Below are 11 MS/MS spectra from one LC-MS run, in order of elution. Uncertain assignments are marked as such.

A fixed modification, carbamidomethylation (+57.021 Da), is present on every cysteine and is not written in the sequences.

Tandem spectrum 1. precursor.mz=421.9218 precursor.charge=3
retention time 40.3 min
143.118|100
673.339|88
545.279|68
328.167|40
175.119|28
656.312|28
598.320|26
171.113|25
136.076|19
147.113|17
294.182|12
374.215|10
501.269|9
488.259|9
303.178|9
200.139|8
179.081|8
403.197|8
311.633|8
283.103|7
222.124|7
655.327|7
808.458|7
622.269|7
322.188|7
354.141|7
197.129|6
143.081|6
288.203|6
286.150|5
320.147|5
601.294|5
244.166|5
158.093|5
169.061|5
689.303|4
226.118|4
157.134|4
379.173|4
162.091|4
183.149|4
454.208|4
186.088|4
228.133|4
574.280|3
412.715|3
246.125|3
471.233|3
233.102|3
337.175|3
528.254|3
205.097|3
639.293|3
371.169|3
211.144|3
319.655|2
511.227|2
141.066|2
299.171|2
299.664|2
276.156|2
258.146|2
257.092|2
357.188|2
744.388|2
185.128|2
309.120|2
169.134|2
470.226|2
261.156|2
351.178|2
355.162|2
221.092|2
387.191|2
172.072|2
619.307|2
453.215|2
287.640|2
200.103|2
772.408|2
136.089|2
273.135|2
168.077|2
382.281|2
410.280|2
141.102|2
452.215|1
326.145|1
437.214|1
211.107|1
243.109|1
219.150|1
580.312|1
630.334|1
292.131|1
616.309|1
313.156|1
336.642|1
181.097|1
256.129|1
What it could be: {"AAIAKPLPPQEK via the M+1 peak": "more likely than not, 75%"}
Labelled peaks: 143.081 (b2); 147.113 (y1); 219.150 (b5-18^2); 258.146 (y2-18); 276.156 (y2); 299.664 (y5^2); 387.191 (y3-17); 501.269 (y4); 580.312 (y5-18); 598.320 (y5); 808.458 (y7)

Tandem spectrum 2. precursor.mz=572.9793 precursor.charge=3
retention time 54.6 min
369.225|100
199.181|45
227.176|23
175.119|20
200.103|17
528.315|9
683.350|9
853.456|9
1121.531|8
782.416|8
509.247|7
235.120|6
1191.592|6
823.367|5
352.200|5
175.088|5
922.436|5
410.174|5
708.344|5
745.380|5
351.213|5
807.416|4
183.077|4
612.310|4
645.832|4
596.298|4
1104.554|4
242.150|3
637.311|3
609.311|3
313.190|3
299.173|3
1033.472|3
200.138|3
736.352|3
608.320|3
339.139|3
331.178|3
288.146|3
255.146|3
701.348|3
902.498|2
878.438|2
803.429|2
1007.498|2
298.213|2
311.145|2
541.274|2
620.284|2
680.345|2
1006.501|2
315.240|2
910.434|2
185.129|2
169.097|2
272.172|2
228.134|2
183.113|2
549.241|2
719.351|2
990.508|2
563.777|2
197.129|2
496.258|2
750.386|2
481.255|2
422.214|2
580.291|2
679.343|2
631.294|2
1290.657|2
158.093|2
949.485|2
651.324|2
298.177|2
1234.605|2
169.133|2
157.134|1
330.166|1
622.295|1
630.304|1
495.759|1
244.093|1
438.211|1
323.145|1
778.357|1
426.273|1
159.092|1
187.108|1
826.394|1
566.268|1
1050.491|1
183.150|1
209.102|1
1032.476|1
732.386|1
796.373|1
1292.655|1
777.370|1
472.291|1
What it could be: {"LLAQVSGGHAVAAGDPPR via the M+1 peak": "almost certain, 99%"}
Formula: C74H122N24O23 | Bond coverage: 14 of 17 | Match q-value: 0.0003
Labelled peaks: 157.134 (LA-28 internal); 158.093 (y1-17); 169.097 (VS-18 internal); 175.119 (y1); 185.129 (LA internal); 187.108 (VS internal); 199.181 (a2); 200.103 (AQ internal); 200.138 (QV-28 internal); 209.102 (HA internal); 227.176 (b2); 228.134 (QV internal); 242.150 (AVA internal); 244.093 (AGD internal); 255.146 (y2-17); 272.172 (y2); 298.213 (b3); 299.173 (AQV internal); 313.190 (LAQ internal); 323.145 (GGHA internal); 339.139 (SGGH internal); 351.213 (y3-18); 352.200 (y3-17); 369.225 (y3); 426.273 (b4); 495.759 (y10^2); 496.258 (y10^2 isotope); 541.274 (y5); 596.298 (y13^2); 612.310 (y6); 645.832 (y14^2); 683.350 (y7); 701.348 (y15-17^2); 745.380 (y16^2); 782.416 (y8); 853.456 (y9); 990.508 (y10); 1104.554 (y12); 1191.592 (y13); 1290.657 (y14)

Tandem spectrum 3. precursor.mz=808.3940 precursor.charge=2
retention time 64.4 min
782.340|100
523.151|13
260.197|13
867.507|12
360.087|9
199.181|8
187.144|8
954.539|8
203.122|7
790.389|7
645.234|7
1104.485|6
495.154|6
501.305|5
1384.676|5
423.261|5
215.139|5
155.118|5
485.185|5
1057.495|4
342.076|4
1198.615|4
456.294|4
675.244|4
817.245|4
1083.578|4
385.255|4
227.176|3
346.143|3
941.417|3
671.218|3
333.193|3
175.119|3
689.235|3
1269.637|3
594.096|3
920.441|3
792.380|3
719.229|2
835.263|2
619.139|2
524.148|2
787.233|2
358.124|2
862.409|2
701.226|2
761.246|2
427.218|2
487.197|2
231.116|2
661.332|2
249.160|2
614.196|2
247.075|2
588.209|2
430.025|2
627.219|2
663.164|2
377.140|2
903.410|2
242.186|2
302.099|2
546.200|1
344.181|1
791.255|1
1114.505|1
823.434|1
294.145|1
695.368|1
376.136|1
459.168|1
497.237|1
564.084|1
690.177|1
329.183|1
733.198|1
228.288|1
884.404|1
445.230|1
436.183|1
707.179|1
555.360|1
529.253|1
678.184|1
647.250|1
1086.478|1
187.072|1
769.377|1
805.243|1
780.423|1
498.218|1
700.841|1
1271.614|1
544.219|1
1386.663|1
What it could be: {"VMDADESPSQVAPIR via the M+1 peak": "almost certain, 99%"}
Formula: C67H111N19O25S | Bond coverage: 10 of 14 | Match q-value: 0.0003
Labelled peaks: 175.119 (y1); 203.122 (a2); 231.116 (b2); 346.143 (b3); 385.255 (y3); 456.294 (y4); 555.360 (y5); 867.507 (y8); 954.539 (y9); 1083.578 (y10); 1198.615 (y11); 1269.637 (y12); 1384.676 (y13)

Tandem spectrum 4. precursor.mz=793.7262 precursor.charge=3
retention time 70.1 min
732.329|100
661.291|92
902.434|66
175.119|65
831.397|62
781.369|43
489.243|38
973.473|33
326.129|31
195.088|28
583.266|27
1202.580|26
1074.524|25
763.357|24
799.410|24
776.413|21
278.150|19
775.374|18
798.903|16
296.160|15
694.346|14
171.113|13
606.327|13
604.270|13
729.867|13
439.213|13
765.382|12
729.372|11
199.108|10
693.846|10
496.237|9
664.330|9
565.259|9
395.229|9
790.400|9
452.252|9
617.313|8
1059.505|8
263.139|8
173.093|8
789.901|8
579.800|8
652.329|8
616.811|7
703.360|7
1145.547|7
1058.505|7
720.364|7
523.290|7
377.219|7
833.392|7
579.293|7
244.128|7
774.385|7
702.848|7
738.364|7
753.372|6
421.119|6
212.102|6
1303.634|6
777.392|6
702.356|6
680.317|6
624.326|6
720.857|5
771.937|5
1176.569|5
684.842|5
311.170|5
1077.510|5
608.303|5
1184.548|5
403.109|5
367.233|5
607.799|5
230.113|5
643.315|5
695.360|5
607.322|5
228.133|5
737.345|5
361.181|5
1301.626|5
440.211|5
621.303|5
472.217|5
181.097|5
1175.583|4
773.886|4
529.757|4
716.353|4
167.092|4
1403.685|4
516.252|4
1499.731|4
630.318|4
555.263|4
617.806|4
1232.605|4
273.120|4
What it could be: {"GHMLGSPTPPTVGATAAVAGDQADR via the M+2 peak": "almost certain, 99%"}
Formula: C99H161N31O35S | Bond coverage: 21 of 24 | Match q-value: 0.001
Labelled peaks: 167.092 (a2); 171.113 (LG internal); 173.093 (AT internal); 175.119 (y1); 181.097 (y3^2); 195.088 (b2); 199.108 (PT internal); 212.102 (GAT-18 internal); 228.133 (VGA internal); 230.113 (GAT internal); 244.128 (ATA internal); 273.120 (y2-17); 278.150 (PTP-18 internal); 296.160 (PTP internal); 326.129 (b3); 361.181 (y3); 395.229 (PPTV internal); 439.213 (b4); 452.252 (PPTVG internal); 472.217 (y4-17); 489.243 (y4); 496.237 (b5); 523.290 (PPTVGA internal); 529.757 (b11-18^2); 565.259 (b6-18); 579.293 (b12-18^2); 579.800 (b12-18^2 isotope); 583.266 (b6); 604.270 (y5); 607.799 (b13-18^2); 608.303 (b13-18^2 isotope); 616.811 (b13^2); 617.313 (b13^2 isotope); 643.315 (b14-18^2); 652.329 (b14^2); 661.291 (y6); 680.317 (b7); 693.846 (b15-18^2); 694.346 (b15-18^2 isotope); 702.848 (b15^2); 729.372 (b16-18^2); 732.329 (y7); 738.364 (b16^2); 753.372 (a8); 763.357 (b8-18); 773.886 (b17^2); 774.385 (b17^2 isotope); 781.369 (b8); 789.901 (y17-18^2); 790.400 (y17-17^2); 798.903 (y17^2); 799.410 (y17^2 isotope); 831.397 (y8); 902.434 (y9); 973.473 (y10); 1058.505 (b11-18); 1059.505 (b11-18 isotope); 1074.524 (y11); 1145.547 (y12); 1175.583 (b12); 1184.548 (y13-18); 1202.580 (y13); 1232.605 (b13); 1301.626 (y14); 1303.634 (b14); 1499.731 (y16)

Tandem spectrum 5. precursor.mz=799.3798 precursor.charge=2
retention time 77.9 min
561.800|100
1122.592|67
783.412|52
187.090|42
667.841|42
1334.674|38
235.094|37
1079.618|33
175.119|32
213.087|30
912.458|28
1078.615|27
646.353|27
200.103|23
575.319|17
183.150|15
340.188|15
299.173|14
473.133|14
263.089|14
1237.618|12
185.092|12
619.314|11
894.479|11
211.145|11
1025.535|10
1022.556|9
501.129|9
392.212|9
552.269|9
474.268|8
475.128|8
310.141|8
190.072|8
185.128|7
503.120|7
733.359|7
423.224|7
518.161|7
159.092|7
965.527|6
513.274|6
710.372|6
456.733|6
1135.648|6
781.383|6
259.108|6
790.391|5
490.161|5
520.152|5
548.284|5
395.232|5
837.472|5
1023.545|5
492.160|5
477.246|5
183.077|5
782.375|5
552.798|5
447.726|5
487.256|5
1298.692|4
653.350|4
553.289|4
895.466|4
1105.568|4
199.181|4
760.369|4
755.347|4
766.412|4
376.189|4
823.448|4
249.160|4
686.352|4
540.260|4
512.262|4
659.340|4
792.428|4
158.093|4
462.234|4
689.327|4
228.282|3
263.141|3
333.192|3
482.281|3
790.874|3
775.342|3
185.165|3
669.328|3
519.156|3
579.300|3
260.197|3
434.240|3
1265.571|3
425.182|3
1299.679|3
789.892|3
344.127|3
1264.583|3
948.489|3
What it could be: {"MMPDPLEHATGLER via the M+1 peak": "almost certain, 99%"}
Formula: C67H109N19O22S2 | Bond coverage: 11 of 13 | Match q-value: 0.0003
Labelled peaks: 158.093 (y1-17); 175.119 (y1); 183.150 (PL-28 internal); 185.092 (PD-28 internal); 211.145 (PL internal); 213.087 (PD internal); 235.094 (a2); 263.089 (b2); 310.141 (PDP internal); 340.188 (PLE internal); 344.127 (MPD internal); 392.212 (y7^2); 423.224 (PDPL internal); 447.726 (y8-18^2); 456.733 (y8^2); 474.268 (y4); 477.246 (PLEH internal); 513.274 (y9^2); 548.284 (PLEHA internal); 552.269 (PDPLE internal); 552.798 (y10-18^2); 553.289 (y10-17^2); 561.800 (y10^2); 575.319 (y5); 619.314 (y11^2); 646.353 (y6); 667.841 (y12^2); 689.327 (PDPLEH internal); 733.359 (y13^2); 783.412 (y7); 912.458 (y8); 1025.535 (y9); 1105.568 (y10-17); 1122.592 (y10); 1237.618 (y11); 1334.674 (y12)

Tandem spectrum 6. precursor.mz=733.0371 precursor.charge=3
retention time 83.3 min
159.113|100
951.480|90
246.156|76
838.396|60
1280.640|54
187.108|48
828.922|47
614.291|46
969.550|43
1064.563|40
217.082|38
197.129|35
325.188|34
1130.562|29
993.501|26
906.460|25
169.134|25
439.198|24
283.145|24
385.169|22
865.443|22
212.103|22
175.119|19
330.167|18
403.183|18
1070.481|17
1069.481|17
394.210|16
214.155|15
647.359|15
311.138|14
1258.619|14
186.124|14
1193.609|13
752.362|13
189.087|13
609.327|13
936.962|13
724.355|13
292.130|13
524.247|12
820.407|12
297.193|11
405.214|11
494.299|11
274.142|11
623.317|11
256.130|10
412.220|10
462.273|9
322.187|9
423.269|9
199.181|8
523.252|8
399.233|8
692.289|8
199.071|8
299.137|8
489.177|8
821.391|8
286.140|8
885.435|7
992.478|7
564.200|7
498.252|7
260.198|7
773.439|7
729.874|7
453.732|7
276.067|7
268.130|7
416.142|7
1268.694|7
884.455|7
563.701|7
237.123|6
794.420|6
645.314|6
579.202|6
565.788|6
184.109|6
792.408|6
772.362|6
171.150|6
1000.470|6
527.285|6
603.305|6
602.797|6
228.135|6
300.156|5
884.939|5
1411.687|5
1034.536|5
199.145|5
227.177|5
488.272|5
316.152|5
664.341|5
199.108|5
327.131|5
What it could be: {"(+26.02)-LGQSEPTSLQHQLEVYDAR": "highly likely, 85%"}
Error: +3.8 ppm | Bond coverage: 14 of 18 | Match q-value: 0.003
Labelled peaks: 169.134 (a2); 175.119 (y1); 197.129 (b2); 246.156 (y2); 268.130 (PTS-18 internal); 286.140 (PTS internal); 297.193 (a3); 325.188 (b3); 394.210 (b4-18); 412.220 (b4); 523.252 (b5-18); 524.247 (y4); 527.285 (PTSLQ internal); 565.788 (y9^2); 602.797 (b11^2); 623.317 (y5); 664.341 (PTSLQH internal); 729.874 (y12^2); 752.362 (y6); 820.407 (y14-17^2); 828.922 (y14^2); 865.443 (y7); 936.962 (y16^2); 992.478 (y17-17^2); 993.501 (y8); 1130.562 (y9); 1258.619 (y10)

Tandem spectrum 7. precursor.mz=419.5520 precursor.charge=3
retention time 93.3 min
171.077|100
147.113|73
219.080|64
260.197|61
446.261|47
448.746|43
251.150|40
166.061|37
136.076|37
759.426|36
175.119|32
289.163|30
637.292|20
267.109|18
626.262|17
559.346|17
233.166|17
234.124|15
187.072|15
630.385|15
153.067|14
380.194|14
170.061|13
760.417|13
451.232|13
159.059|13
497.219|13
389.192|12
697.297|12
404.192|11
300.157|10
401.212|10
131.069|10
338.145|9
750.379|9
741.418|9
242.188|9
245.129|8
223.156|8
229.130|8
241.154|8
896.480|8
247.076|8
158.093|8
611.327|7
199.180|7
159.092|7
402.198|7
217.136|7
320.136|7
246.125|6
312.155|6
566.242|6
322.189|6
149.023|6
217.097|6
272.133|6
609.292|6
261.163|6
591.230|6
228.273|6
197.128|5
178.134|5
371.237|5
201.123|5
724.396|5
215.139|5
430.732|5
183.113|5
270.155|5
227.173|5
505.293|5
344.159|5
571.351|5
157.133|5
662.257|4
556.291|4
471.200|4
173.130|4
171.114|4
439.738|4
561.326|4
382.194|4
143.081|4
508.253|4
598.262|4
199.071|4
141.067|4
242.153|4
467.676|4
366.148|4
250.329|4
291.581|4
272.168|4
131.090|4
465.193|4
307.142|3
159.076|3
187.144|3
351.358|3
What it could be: {"DMIHEALGELK via the M+1 peak": "almost certain, 99%"}
Formula: C54H90N14O18S | Bond coverage: 8 of 10 | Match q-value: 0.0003
Labelled peaks: 147.113 (y1); 219.080 (a2); 242.188 (y2-18); 247.076 (b2); 260.197 (y2); 300.157 (LGE internal); 320.136 (HEA-18 internal); 338.145 (HEA internal); 380.194 (IHE internal); 382.194 (MIH internal); 439.738 (y8-18^2); 446.261 (y4); 448.746 (y8^2); 451.232 (IHEA internal); 497.219 (b4); 505.293 (y9^2); 559.346 (y5); 598.262 (a5); 626.262 (b5); 630.385 (y6); 697.297 (b6); 741.418 (y7-18); 759.426 (y7); 896.480 (y8)

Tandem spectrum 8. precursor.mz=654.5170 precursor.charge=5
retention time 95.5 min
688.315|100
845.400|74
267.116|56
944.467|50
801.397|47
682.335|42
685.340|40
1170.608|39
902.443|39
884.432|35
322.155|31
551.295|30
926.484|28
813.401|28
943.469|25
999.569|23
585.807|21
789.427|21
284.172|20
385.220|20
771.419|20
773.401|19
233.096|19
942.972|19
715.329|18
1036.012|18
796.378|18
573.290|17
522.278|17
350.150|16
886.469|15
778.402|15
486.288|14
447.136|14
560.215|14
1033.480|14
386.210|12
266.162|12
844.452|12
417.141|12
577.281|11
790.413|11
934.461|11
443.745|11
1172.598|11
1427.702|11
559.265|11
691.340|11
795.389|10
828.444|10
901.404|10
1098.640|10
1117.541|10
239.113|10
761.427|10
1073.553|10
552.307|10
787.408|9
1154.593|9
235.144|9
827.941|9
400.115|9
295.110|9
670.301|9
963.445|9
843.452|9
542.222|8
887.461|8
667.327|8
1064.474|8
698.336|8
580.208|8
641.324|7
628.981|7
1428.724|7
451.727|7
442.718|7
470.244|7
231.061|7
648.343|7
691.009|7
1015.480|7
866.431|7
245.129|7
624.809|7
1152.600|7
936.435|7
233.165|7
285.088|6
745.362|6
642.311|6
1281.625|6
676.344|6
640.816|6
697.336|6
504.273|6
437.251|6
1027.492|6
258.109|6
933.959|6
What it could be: {"KITDDDLTMYWDDVKEQPFLQYHTHK via the M+2 peak": "almost certain, 99%"}
Formula: C148H216N36O46S | Bond coverage: 18 of 25 | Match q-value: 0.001
Labelled peaks: 231.061 (DD internal); 233.096 (TM internal); 239.113 (HT internal); 245.129 (PF internal); 258.109 (EQ internal); 266.162 (y2-18); 267.116 (MY-28 internal); 284.172 (y2); 295.110 (MY internal); 322.155 (YW-28 internal); 350.150 (YW internal); 385.220 (y3); 417.141 (WDD internal); 442.718 (b8-18^2); 447.136 (TDDD internal); 451.727 (b8^2); 504.273 (y4-18); 522.278 (y4); 573.290 (b5); 580.208 (YWDD internal); 585.807 (y9^2); 628.981 (y15^3); 641.324 (y10-17^2); 667.327 (y5-18); 670.301 (b6-18); 685.340 (y5); 688.315 (b6); 691.009 (y16^3); 691.340 (y16^3 isotope); 745.362 (y17^3); 773.401 (a7); 778.402 (y12^2); 795.389 (y6-18); 796.378 (y6-17); 801.397 (b7); 813.401 (y6); 827.941 (y13^2); 828.444 (y13^2 isotope); 884.432 (b8-18); 902.443 (b8); 926.484 (y7); 933.959 (y15-18^2); 934.461 (y15-17^2); 942.972 (y15^2); 943.469 (y15^2 isotope); 1015.480 (b9-18); 1027.492 (y16-17^2); 1033.480 (b9); 1036.012 (y16^2); 1073.553 (y8); 1117.541 (y17^2); 1152.600 (y9-18); 1170.608 (y9); 1281.625 (y10-17); 1427.702 (y11)

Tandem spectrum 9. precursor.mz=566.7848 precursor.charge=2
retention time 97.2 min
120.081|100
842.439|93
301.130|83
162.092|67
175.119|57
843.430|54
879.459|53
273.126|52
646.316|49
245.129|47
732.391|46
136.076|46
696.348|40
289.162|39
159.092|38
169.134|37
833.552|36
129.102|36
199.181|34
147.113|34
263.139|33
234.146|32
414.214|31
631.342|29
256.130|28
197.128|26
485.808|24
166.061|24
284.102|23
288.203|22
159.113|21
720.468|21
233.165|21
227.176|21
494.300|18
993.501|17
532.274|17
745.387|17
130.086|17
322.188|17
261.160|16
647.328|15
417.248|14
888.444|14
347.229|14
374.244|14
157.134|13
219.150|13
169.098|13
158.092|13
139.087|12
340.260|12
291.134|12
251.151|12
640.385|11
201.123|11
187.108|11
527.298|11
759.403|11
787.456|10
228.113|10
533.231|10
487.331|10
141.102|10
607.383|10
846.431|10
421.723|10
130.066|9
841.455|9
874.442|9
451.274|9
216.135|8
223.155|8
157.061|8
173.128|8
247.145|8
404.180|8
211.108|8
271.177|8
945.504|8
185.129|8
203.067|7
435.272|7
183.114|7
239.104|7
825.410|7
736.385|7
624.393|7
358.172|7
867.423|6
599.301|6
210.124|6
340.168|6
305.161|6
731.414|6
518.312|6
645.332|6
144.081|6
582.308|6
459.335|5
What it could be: {"MLELLEN(+0.98)GGR": "more likely than not, 75%"}
Labelled peaks: 158.092 (y1-17); 175.119 (y1); 245.129 (b2); 289.162 (y3); 533.231 (y5); 646.316 (y6); 759.403 (y7); 888.444 (y8)

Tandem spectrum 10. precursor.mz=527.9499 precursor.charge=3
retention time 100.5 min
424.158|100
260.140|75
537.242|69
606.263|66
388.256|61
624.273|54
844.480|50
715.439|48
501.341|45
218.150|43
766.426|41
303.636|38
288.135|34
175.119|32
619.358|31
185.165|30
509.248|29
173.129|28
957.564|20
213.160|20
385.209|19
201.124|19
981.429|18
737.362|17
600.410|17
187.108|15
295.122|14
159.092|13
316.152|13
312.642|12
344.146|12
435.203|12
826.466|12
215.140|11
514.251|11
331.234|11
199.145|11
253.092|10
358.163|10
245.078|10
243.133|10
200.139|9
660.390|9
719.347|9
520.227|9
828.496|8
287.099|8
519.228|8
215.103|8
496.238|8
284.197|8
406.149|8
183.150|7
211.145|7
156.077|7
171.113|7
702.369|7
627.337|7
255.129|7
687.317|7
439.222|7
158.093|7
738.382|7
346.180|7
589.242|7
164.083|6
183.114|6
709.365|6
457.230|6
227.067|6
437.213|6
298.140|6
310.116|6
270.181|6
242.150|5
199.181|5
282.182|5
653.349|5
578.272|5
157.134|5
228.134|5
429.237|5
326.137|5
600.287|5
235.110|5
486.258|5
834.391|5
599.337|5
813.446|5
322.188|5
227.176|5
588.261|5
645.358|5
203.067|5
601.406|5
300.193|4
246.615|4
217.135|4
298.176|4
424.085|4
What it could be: {"HN(+0.98)GNISLEDVIGIAK via the M+1 peak": "highly likely, 85%"}
Formula: C68H113N19O24 | Bond coverage: 12 of 14
Labelled peaks: 171.113 (IG internal); 185.165 (VI-28 internal); 187.108 (DV-28 internal); 200.139 (y2-18); 201.124 (y2-17); 213.160 (VI internal); 215.103 (DV internal); 215.140 (LE-28 internal); 218.150 (y2); 227.067 (ED-18 internal); 228.134 (NI internal); 242.150 (GIA internal); 243.133 (LE internal); 245.078 (ED internal); 253.092 (b2); 270.181 (VIG internal); 284.197 (IGI internal); 287.099 (N(+0.98)GN internal); 303.636 (b6-18^2); 310.116 (b3); 312.642 (b6^2); 326.137 (EDV-18 internal); 331.234 (y3); 344.146 (EDV internal); 358.163 (LED internal); 385.209 (DVIG internal); 388.256 (y4); 406.149 (b4-18); 424.158 (b4); 457.230 (LEDV internal); 501.341 (y5); 509.248 (a5); 519.228 (b5-18); 520.227 (b5-18 isotope); 537.242 (b5); 600.410 (y6); 606.263 (b6-18); 624.273 (b6); 709.365 (a7); 715.439 (y7); 719.347 (b7-18); 737.362 (b7); 826.466 (y8-18); 844.480 (y8); 957.564 (y9); 981.429 (b9)

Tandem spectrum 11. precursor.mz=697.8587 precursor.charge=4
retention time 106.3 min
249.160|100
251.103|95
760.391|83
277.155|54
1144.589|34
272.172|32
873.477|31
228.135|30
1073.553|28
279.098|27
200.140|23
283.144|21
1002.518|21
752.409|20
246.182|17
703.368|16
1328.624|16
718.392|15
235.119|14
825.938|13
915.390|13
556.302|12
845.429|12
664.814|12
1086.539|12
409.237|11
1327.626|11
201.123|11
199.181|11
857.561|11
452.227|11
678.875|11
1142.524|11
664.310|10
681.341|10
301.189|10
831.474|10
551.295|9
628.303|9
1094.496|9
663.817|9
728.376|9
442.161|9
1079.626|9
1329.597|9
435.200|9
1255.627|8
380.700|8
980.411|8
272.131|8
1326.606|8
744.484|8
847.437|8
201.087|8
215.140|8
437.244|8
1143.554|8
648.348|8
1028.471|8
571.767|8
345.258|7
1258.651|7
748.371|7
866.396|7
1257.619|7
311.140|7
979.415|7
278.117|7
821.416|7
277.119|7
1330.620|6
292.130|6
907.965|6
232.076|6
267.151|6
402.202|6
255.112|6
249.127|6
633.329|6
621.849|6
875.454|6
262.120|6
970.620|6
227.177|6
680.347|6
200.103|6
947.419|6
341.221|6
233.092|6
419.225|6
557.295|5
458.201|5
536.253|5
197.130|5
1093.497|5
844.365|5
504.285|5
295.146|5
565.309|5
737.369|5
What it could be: {"YLINISNNRN(+0.98)QEAIAAEIGFFHPR": "less likely, 30%", "YLINISNN(+0.98)RNQEAIAAEIGFFHPR": "less likely, 25%", "YLINISN(+0.98)NRNQEAIAAEIGFFHPR": "less likely, 25%", "YLINISNNRNQ(+0.98)EAIAAEIGFFHPR": "less likely, 5%"}
Labelled peaks (top candidate): 249.160 (a2); 272.172 (y2); 277.155 (b2); 341.221 (LIN internal); 380.700 (y6^2); 409.237 (y3); 437.244 (y7^2); 504.285 (b4); 556.302 (y4); 703.368 (y5); 760.391 (y6); 873.477 (y7); 1002.518 (y8); 1073.553 (y9); 1086.539 (y19^2); 1144.589 (y10)

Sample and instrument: The sample was prepared from Bombyx mori. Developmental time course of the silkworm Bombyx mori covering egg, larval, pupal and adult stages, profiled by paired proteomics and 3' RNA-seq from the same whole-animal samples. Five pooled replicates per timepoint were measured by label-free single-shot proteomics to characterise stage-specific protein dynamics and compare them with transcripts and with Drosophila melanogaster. Experimental condition: material: whole animal; time: egg, freshly laid (white); stage: egg. The proteins underwent trypsin digestion. MS2 spectra: HCD, acquired on Orbitrap Exploris 480.